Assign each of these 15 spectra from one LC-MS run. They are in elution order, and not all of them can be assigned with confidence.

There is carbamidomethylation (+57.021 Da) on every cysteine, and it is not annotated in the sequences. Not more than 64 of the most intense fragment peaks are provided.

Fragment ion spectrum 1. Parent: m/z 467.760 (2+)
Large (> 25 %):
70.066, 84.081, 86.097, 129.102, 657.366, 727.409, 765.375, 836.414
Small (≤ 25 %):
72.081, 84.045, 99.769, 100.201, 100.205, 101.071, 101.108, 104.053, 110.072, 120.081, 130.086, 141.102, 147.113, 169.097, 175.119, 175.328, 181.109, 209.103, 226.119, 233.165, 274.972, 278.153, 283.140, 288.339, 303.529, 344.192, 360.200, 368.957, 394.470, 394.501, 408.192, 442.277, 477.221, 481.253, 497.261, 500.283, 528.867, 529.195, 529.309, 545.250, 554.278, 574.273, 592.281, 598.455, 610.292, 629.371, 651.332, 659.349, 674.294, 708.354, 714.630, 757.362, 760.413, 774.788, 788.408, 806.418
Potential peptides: {"SRVVSQMK": 0.90}
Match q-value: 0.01
Fragment annotation:
| m/z | ion |
|---|---|
| 72.081 | imm(V) |
| 84.045 | imm(Q-NH3) |
| 84.081 | imm(K-NH3) |
| 101.071 | imm(Q) |
| 101.108 | imm(K) |
| 104.053 | imm(M) |
| 129.102 | y1-H2O |
| 130.086 | y1-NH3 |
| 147.113 | y1 |
| 278.153 | y2 |
| 442.277 | b4 |
| 529.309 | b5 |
| 629.371 | a6 |
| 657.366 | b6 |
| 760.413 | a7 |
| 788.408 | b7 |

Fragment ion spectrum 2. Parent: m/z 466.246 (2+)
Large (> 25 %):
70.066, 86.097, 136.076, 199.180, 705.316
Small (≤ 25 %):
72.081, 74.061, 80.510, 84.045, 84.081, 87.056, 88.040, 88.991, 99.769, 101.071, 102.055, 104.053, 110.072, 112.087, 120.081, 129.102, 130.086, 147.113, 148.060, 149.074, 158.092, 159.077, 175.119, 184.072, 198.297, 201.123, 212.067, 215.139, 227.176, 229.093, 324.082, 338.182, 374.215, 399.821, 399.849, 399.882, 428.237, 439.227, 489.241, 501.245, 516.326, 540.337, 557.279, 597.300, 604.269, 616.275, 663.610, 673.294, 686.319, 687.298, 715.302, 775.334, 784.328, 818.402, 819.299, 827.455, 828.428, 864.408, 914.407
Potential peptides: {"LLTDDAQR": 0.99}
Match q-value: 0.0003
Taxon: Schistosoma mansoni
Fragment annotation:
| m/z | ion |
|---|---|
| 74.061 | imm(T) |
| 84.045 | imm(Q-NH3) |
| 86.097 | imm(L/I) |
| 88.040 | imm(D) |
| 101.071 | imm(Q) |
| 112.087 | imm(R-NH3) |
| 158.092 | y1-NH3 |
| 175.119 | y1 |
| 199.180 | a2 |
| 215.139 | int LT |
| 227.176 | b2 |
| 374.215 | y3 |
| 489.241 | y4 |
| 604.269 | y5 |
| 705.316 | y6 |
| 818.402 | y7 |

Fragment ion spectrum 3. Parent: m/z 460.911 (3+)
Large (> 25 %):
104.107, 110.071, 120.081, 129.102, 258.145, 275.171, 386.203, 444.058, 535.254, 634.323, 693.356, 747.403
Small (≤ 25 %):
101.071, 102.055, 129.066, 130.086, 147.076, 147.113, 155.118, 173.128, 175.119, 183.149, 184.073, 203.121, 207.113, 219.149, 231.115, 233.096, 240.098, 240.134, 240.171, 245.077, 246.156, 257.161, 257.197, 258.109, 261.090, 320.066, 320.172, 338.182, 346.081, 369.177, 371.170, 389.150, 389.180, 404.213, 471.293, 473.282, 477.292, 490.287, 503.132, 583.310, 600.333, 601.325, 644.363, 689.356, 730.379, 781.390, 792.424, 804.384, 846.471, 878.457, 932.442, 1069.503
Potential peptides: {"KKVDEFVMEQK": 0.99}
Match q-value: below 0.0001
Taxon: Schistosoma mansoni
Fragment annotation:
| m/z | ion |
|---|---|
| 101.071 | imm(Q) |
| 102.055 | imm(E) |
| 120.081 | imm(F) |
| 129.102 | b2++ |
| 130.086 | y1-NH3 |
| 147.113 | y1 |
| 203.121 | int VM-CO |
| 231.115 | int VM |
| 233.096 | int ME-CO |
| 240.098 | int EQ-H2O |
| 240.171 | b2-NH3 |
| 245.077 | int DE |
| 257.161 | y2-H2O |
| 257.197 | b2 |
| 258.109 | int EQ |
| 258.145 | y2-NH3 |
| 261.090 | int ME |
| 275.171 | y2 |
| 386.203 | y3-H2O |
| 389.150 | int MEQ |
| 404.213 | y3 |
| 471.293 | b4 |
| 535.254 | y4 |
| 583.310 | b5-NH3 |
| 600.333 | b5 |
| 634.323 | y5 |
| 730.379 | b6-NH3 |
| 747.403 | b6 |
| 781.390 | y6 |
| 846.471 | b7 |

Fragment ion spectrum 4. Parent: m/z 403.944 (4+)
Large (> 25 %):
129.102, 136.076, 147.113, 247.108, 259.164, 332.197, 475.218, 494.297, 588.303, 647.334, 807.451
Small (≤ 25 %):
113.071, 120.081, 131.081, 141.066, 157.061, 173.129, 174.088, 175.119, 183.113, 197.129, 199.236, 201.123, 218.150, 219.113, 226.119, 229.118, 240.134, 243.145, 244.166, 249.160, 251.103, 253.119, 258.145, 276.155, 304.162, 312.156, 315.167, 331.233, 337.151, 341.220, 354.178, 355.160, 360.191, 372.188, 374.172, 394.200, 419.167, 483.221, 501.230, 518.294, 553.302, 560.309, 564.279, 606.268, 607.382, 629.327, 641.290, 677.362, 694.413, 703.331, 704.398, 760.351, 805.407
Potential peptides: {"FIASALTMDTEEER": 0.45, "MVADADKYKAEDEK": 0.05}
Fragment annotation for the leading candidate:
| m/z | ion |
|---|---|
| 120.081 | imm(F) |
| 175.119 | y1 |
| 304.162 | y2 |
| 332.197 | b3 |
| 641.290 | y11++ |
| 704.398 | b7 |

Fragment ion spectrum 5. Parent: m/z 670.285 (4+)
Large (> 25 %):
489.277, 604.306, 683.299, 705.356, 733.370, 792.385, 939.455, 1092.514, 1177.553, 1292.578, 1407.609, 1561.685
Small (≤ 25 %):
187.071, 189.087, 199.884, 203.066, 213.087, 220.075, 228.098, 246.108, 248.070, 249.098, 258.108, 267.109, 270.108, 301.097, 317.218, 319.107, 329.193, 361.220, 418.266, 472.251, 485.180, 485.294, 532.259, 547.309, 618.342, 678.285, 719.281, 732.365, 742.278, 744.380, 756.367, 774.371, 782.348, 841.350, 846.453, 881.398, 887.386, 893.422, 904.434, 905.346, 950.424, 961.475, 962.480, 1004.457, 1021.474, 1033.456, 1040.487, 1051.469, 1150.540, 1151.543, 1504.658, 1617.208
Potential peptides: {"ADAAEHM(ox)YPDGPDDNGNMFERPGR": 0.90}
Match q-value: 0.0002
Taxon: Schistosoma mansoni
Fragment annotation:
| m/z | ion |
|---|---|
| 187.071 | b2 |
| 258.108 | b3 |
| 270.108 | int PDG |
| 329.193 | y3 |
| 485.180 | int AEHM(ox) |
| 485.294 | y4 |
| 532.259 | y9++ |
| 678.285 | b7-CH4SO |
| 742.278 | b7 |
| 744.380 | y6-NH3 |
| 841.350 | b8-CH4SO |
| 887.386 | y16++ |
| 905.346 | b8 |
| 1177.553 | y10 |
| 1292.578 | y11 |
| 1407.609 | y12 |
| 1504.658 | y13 |
| 1561.685 | y14 |
Likely interfering peptide: CSAQCWETGIK, 2+, precursor 670.29. Ions: b2 248.070, y3 317.218, b3 319.107, y4 418.266, y5 547.309, y7 893.422, y8 1021.474, y9 1092.514

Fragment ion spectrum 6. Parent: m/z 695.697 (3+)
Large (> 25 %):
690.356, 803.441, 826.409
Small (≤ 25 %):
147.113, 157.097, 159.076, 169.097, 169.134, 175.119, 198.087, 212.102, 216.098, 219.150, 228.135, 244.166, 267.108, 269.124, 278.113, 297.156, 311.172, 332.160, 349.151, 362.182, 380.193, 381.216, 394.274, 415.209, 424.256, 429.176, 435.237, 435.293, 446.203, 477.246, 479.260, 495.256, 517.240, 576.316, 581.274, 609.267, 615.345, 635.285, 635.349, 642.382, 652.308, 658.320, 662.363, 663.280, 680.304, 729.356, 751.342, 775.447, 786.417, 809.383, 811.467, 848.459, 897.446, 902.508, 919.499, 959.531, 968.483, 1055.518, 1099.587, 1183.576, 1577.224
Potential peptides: {"HELPVNLVGASAAPAYNYAK": 0.99}
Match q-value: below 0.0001
Taxon: Schistosoma mansoni
Fragment annotation:
| m/z | ion |
|---|---|
| 147.113 | y1 |
| 157.097 | int VG |
| 159.076 | int AS |
| 169.097 | int AP |
| 198.087 | int GAS-H2O |
| 216.098 | int GAS |
| 228.135 | int NL |
| 267.108 | b2 |
| 278.113 | int YN |
| 311.172 | int PVN |
| 332.160 | int PAY |
| 349.151 | int AYN |
| 362.182 | b3-H2O |
| 380.193 | b3 |
| 381.216 | y3 |
| 424.256 | int LPVN |
| 446.203 | int PAYN |
| 477.246 | b4 |
| 495.256 | y4 |
| 576.316 | b5 |
| 609.267 | int PAYNY |
| 658.320 | y5 |
| 662.363 | a6 |
| 680.304 | int PAYNYA |
| 690.356 | b6 |
| 729.356 | y6 |
| 775.447 | a7 |
| 786.417 | b7-NH3 |
| 803.441 | b7 |
| 809.383 | y7-NH3 |
| 826.409 | y7 |
| 897.446 | y8 |
| 902.508 | b8 |
| 959.531 | b9 |
| 968.483 | y9 |
| 1055.518 | y10 |
| 1099.587 | b11-H2O |
| 1183.576 | y12 |

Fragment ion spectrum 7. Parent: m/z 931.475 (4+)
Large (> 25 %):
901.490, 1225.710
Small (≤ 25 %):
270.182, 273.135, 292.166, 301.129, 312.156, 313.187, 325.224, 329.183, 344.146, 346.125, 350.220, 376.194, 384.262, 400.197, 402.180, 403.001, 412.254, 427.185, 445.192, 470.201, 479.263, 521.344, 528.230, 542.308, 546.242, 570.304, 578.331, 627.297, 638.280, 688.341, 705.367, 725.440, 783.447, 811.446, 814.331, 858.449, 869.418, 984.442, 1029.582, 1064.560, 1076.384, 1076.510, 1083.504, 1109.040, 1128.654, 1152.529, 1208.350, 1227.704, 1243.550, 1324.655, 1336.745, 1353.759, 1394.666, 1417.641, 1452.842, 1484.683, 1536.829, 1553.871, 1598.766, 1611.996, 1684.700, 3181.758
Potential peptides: {"LQAVVYHPSDDVCLQTDEVTVQPVKPVPQAFSR": 0.90}
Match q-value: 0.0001
Taxon: Schistosoma mansoni
Fragment annotation:
| m/z | ion |
|---|---|
| 270.182 | int AVV |
| 273.135 | int YH-CO |
| 301.129 | int YH |
| 313.187 | b3 |
| 325.224 | int PVK |
| 329.183 | int TVQ |
| 344.146 | int DEV |
| 346.125 | int TDE |
| 384.262 | a4 |
| 400.197 | int VYH |
| 402.180 | int CLQ |
| 412.254 | b4 |
| 445.192 | int TDEV |
| 521.344 | int PVKPV |
| 688.341 | y6-NH3 |
| 705.367 | y6 |
| 783.447 | a7 |
| 811.446 | b7 |
| 901.490 | y8 |
| 1029.582 | y9 |
| 1076.510 | b19-H2O++ |
| 1128.654 | y10 |
| 1225.710 | y11 |
| 1324.655 | b12 |
| 1336.745 | y12-NH3 |
| 1353.759 | y12 |
| 1452.842 | y13 |
| 1484.683 | b13 |
| 1553.871 | y14 |

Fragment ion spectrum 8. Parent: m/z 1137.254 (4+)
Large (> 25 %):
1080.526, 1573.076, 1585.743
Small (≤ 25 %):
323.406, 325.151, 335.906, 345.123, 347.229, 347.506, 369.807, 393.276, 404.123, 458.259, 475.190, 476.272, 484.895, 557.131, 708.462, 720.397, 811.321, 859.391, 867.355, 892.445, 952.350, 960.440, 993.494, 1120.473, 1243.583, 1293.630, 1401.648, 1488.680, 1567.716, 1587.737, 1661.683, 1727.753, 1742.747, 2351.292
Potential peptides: {"KVDNCEITCPSGMHLNLLSENCEVCPSGTYSTGDMLEVTK": 0.90}
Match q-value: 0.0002
Taxon: Schistosoma mansoni
Fragment annotation:
| m/z | ion |
|---|---|
| 345.123 | int CPS |
| 347.229 | y3 |
| 404.123 | int NCE |
| 458.259 | y4-H2O |
| 476.272 | y4 |
| 720.397 | y6 |
| 859.391 | b7 |
| 892.445 | y8 |
| 960.440 | b8 |
| 993.494 | y9 |
| 1080.526 | y10 |
| 1120.473 | b9 |
| 1243.583 | y11 |
| 1401.648 | y13 |
| 1488.680 | y14 |
| 1567.716 | y15-H2O |
| 1585.743 | y15 |
| 1727.753 | y16-H2O |
| 1742.747 | b15 |

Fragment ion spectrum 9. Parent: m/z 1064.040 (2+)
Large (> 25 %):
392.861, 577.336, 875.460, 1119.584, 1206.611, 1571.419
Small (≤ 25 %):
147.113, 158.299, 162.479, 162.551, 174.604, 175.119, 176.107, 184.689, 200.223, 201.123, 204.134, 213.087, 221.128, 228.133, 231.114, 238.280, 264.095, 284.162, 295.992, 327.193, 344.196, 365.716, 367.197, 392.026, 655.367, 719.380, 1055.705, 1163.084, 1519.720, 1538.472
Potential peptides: {"FTISTEELSPFPNSPLYGK": 0.90}
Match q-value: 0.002
Taxon: Schistosoma mansoni
Fragment annotation:
| m/z | ion |
|---|---|
| 147.113 | y1 |
| 201.123 | int IS |
| 204.134 | y2 |
| 221.128 | a2 |
| 231.114 | b2-H2O |
| 344.196 | b3-H2O |
| 367.197 | y3 |
| 577.336 | y5 |
| 875.460 | y8 |
| 1119.584 | y10 |
| 1206.611 | y11 |

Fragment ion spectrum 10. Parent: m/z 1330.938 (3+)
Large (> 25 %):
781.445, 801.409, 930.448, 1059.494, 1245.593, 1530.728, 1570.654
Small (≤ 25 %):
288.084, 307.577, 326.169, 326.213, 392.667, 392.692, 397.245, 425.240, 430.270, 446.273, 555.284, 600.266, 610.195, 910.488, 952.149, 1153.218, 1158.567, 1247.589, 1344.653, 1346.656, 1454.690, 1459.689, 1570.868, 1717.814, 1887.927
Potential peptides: {"(pyro)-QLTVEKVEDESMVEQQDGDMSVADVSVEEPEESIAR": 0.90}
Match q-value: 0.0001
Taxon: Schistosoma mansoni
Fragment annotation:
| m/z | ion |
|---|---|
| 288.084 | int DGD |
| 326.169 | b3 |
| 392.692 | y7-NH3++ |
| 397.245 | a4 |
| 425.240 | b4 |
| 446.273 | y4 |
| 781.445 | b7 |
| 801.409 | y7 |
| 910.488 | b8 |
| 930.448 | y8 |
| 1059.494 | y9 |
| 1158.567 | y10 |
| 1245.593 | y11 |
| 1344.653 | y12 |
| 1459.689 | y13 |
| 1530.728 | y14 |

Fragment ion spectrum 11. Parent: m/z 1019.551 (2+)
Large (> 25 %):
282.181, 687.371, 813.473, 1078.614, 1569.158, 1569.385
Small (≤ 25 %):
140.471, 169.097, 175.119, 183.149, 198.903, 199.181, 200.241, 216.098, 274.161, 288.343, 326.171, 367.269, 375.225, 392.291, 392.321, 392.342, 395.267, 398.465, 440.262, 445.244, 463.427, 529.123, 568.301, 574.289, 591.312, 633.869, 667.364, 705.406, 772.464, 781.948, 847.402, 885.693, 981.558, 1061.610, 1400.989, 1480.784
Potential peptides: {"IPALYEICPPAPLDIEVK": 0.90}
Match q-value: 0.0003
Taxon: Schistosoma mansoni
Fragment annotation:
| m/z | ion |
|---|---|
| 183.149 | a2 |
| 282.181 | b3 |
| 326.171 | int PLD |
| 367.269 | a4 |
| 375.225 | y3 |
| 395.267 | b4 |
| 445.244 | int PALY |
| 568.301 | int PLDIE |
| 574.289 | int PALYE |
| 591.312 | int PPAPLD |
| 667.364 | y12-H2O++ |
| 687.371 | b6 |
| 813.473 | y7 |
| 981.558 | y9 |
| 1078.614 | y10 |
| 1480.784 | y13 |

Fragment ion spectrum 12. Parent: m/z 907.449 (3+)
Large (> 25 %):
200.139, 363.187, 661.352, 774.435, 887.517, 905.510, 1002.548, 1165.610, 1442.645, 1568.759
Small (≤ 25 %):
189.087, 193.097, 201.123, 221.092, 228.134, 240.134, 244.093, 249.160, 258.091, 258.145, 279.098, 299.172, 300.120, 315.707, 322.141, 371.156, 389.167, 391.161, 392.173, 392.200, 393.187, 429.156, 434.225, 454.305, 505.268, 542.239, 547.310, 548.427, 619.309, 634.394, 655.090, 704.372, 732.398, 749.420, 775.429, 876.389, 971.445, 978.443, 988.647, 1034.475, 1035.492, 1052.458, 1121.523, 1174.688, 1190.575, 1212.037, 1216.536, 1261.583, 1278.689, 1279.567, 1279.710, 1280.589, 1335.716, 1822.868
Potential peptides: {"NLPIHEASDGSTGYIYDIINLASEK": 0.99}
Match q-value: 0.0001
Taxon: Schistosoma mansoni
Fragment annotation:
| m/z | ion |
|---|---|
| 193.097 | int GY-CO |
| 200.139 | a2 |
| 221.092 | int GY |
| 228.134 | b2 |
| 258.145 | y2-H2O |
| 279.098 | int YD |
| 299.172 | int NLA |
| 322.141 | int TGY |
| 363.187 | y3 |
| 434.225 | y4 |
| 454.305 | int IINL |
| 505.268 | int IYDI |
| 547.310 | y5 |
| 661.352 | y6 |
| 704.372 | b6 |
| 774.435 | y7 |
| 887.517 | y8 |
| 1002.548 | y9 |
| 1121.523 | b11 |
| 1165.610 | y10 |
| 1261.583 | b13-H2O |
| 1278.689 | y11 |
| 1442.645 | b14 |
Likely interfering peptide: STEAIEDVPCGNICGLVGVDQFIVK, 3+, precursor 907.45. Ions: b2 189.087, b4 389.167, y5 634.394, y6 749.420, y8 905.510, y11 1174.688

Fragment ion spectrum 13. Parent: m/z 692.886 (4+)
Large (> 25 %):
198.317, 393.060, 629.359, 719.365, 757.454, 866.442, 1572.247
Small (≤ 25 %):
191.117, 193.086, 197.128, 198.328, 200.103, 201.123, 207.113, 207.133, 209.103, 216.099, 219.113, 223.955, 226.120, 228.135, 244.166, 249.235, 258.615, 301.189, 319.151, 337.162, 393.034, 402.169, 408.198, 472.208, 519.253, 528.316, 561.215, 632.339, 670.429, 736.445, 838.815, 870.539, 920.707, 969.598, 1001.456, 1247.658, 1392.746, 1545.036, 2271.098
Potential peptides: {"AQHAFSINLAAARGLYDVLKTNLGPK": 0.90}
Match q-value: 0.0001
Taxon: Schistosoma mansoni
Fragment annotation:
| m/z | ion |
|---|---|
| 200.103 | b2 |
| 244.166 | y2 |
| 301.189 | y3 |
| 319.151 | b3-H2O |
| 337.162 | b3 |
| 408.198 | b4 |
| 528.316 | y5 |
| 629.359 | y6 |
| 757.454 | y7 |
| 870.539 | y8 |
| 969.598 | y9 |

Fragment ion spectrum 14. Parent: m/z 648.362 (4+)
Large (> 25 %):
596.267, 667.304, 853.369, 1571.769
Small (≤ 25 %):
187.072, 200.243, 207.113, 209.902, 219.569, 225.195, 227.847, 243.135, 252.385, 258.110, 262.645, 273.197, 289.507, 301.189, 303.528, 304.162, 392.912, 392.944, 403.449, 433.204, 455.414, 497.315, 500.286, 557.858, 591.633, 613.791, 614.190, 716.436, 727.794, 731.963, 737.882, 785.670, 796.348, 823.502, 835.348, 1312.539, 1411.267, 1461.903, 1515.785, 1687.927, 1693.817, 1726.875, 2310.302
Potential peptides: {"IKGLVQPTRLLLEYLGEAYEER": 0.90}
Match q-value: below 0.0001
Fragment annotation:
| m/z | ion |
|---|---|
| 187.072 | int GE |
| 243.135 | int LE |
| 258.110 | int GEA |
| 304.162 | y2 |
| 433.204 | y3 |
| 497.315 | b9++ |
| 596.267 | y4 |
| 667.304 | y5 |
| 796.348 | y6 |
| 853.369 | y7 |
| 1461.903 | b13 |

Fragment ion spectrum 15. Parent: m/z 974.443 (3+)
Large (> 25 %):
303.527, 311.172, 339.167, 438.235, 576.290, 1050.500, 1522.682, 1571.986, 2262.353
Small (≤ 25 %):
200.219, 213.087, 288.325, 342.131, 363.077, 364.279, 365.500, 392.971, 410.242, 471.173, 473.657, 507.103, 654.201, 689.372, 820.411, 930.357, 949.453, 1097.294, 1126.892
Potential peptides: {"(pyro)-QNIVFPDEECLADEDLTEMLWNTR": 0.90}
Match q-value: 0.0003
Fragment annotation:
| m/z | ion |
|---|---|
| 213.087 | int PD |
| 311.172 | a3 |
| 339.167 | b3 |
| 342.131 | int PDE |
| 410.242 | a4 |
| 438.235 | b4 |
| 471.173 | int PDEE |
| 576.290 | y4 |
| 689.372 | y5 |
| 820.411 | y6 |
| 949.453 | y7 |
| 1050.500 | y8 |
| 1522.682 | y12 |

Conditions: organism=Schistosoma mansoni. Recorded for this sample: material: esophageal fragment; time: adult, 45 days after mouse infection. Proteins were digested with trypsin.